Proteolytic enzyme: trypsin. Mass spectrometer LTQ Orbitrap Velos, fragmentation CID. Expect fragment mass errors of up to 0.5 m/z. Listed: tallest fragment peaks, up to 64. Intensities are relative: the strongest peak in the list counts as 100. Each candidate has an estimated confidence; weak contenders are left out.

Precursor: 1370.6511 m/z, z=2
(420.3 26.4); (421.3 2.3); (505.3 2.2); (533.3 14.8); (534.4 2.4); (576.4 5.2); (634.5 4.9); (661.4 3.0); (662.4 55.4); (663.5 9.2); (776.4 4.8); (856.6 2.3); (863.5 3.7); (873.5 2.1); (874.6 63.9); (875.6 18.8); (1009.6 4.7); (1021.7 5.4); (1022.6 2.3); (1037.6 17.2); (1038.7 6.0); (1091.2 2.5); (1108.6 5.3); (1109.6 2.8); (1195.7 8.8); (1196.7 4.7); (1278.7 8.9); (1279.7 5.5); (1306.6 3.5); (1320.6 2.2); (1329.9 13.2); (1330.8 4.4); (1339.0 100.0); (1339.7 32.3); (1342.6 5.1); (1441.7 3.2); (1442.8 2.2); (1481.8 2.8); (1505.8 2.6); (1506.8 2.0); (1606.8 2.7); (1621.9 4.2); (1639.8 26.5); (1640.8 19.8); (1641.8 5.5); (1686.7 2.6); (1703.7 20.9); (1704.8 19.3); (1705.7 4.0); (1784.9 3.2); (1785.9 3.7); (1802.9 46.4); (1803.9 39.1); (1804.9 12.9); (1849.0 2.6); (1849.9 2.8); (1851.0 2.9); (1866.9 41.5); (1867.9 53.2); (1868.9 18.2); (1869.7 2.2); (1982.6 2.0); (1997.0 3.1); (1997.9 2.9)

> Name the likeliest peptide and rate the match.
[iTRAQ8plex]-DLEPDYPTYM[Oxidation]SSGTSSIGGISSR
Confidence: 99%

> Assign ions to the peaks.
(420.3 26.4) [b1]; (421.3 2.3) [b1 iso1]; (505.3 2.2) [a2]; (533.3 14.8) [b2]; (534.4 2.4) [b2 iso1]; (576.4 5.2) [y6]; (634.5 4.9) [a3]; (661.4 3.0) [unassigned]; (662.4 55.4) [b3]; (663.5 9.2) [b3 iso1]; (776.4 4.8) [y8]; (856.6 2.3) [b5-H2O]; (863.5 3.7) [y9]; (873.5 2.1) [unassigned]; (874.6 63.9) [b5]; (875.6 18.8) [b5 iso1]; (1009.6 4.7) [a6]; (1021.7 5.4) [y11]; (1022.6 2.3) [y11 iso1]; (1037.6 17.2) [b6]; (1038.7 6.0) [b6 iso1]; (1091.2 2.5) [unassigned]; (1108.6 5.3) [y12]; (1109.6 2.8) [y12 iso1]; (1195.7 8.8) [y13]; (1196.7 4.7) [y13 iso1]; (1278.7 8.9) [unassigned]; (1279.7 5.5) [unassigned]; (1306.6 3.5) [unassigned]; (1320.6 2.2) [unassigned]; (1329.9 13.2) [unassigned]; (1330.8 4.4) [unassigned]; (1339.0 100.0) [unassigned]; (1339.7 32.3) [unassigned]; (1342.6 5.1) [y14]; (1441.7 3.2) [unassigned]; (1442.8 2.2) [unassigned]; (1481.8 2.8) [unassigned]; (1505.8 2.6) [y15]; (1506.8 2.0) [y15 iso1]; (1606.8 2.7) [y16]; (1621.9 4.2) [unassigned]; (1639.8 26.5) [unassigned]; (1640.8 19.8) [unassigned]; (1641.8 5.5) [unassigned]; (1686.7 2.6) [y17-NH3]; (1703.7 20.9) [y17]; (1704.8 19.3) [y17 iso1]; (1705.7 4.0) [unassigned]; (1784.9 3.2) [unassigned]; (1785.9 3.7) [unassigned]; (1802.9 46.4) [unassigned]; (1803.9 39.1) [unassigned]; (1804.9 12.9) [unassigned]; (1849.0 2.6) [y18-H2O]; (1849.9 2.8) [unassigned]; (1851.0 2.9) [unassigned]; (1866.9 41.5) [y18]; (1867.9 53.2) [y18 iso1]; (1868.9 18.2) [unassigned]; (1869.7 2.2) [unassigned]; (1982.6 2.0) [unassigned]; (1997.0 3.1) [unassigned]; (1997.9 2.9) [unassigned]